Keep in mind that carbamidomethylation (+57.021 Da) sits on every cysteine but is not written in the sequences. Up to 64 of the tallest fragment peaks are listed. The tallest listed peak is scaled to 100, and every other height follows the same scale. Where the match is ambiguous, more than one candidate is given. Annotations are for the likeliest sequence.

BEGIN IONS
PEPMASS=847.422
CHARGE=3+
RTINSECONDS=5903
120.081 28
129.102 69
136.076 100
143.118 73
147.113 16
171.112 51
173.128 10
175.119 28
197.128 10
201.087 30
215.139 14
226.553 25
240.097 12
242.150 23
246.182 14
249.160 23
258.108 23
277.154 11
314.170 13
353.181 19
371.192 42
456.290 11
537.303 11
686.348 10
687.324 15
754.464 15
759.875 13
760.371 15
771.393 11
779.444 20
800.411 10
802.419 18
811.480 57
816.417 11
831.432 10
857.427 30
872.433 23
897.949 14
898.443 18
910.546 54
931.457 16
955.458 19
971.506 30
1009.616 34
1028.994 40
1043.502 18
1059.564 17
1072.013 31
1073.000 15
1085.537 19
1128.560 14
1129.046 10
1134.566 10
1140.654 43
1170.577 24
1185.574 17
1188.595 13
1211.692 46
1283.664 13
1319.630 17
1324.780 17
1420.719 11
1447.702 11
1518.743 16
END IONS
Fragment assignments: {"y1 +R": 175.119, "y6": 802.419, "y7 +E": 931.457, "y8 +K": 1059.564, "y9 +E": 1188.595, "y10 +M": 1319.630, "y11 +Q": 1447.702, "y12 +A": 1518.743, "y12++": 759.875, "y13++ +L": 816.417, "y14++ +Y": 897.949, "y15++ +D": 955.458, "y16++ +F": 1028.994, "y17++ +I": 1085.537, "y19++ +AE": 1185.574, "b2 +AV": 171.112, "b3 +A": 242.150, "b4 +E": 371.192, "y9-H2O": 1170.577, "b4-H2O": 353.181, "a2": 143.118, "internal-AE": 201.087, "internal-YL-CO": 249.160, "internal-YL": 277.154, "internal-AEI": 314.170, "imm F": 120.081, "imm Y": 136.076, "y12++ M+1": 760.371, "y14++ M+1": 898.443}
Call: AVAEIFDYLAQMEKEHTEFIR (99%)
Molecular formula: C115H174N28O35S
Calculated monoisotopic mass: 2539.2417 Da
Intensity explained: 49%
Bond coverage: 15 of 20
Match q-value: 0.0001
From protein: Rubrerythrin diiron-binding domain-containing protein (Ferpe_2009, H9UEW3)
Observed mass: 2539.244 Da
Order not fixed by the main ion series: A1-V2, H16-I20
Further peaks fit a co-eluting peptide: EQLLAMVVGGIQAPIR [z=2] - b2 258.108, y4 456.290, y8 811.480, y9 910.546, y10 1009.616, y11 1140.654, y12 1211.692, y13 1324.780

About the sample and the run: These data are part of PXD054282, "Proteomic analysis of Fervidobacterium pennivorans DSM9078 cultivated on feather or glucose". Organism of origin: Fervidobacterium pennivorans DSM 9078. Experimental condition: strain: DSM 9078; genome: CP003260. Protein digestion was performed with trypsin. Instrument of acquisition: Orbitrap Exploris 480.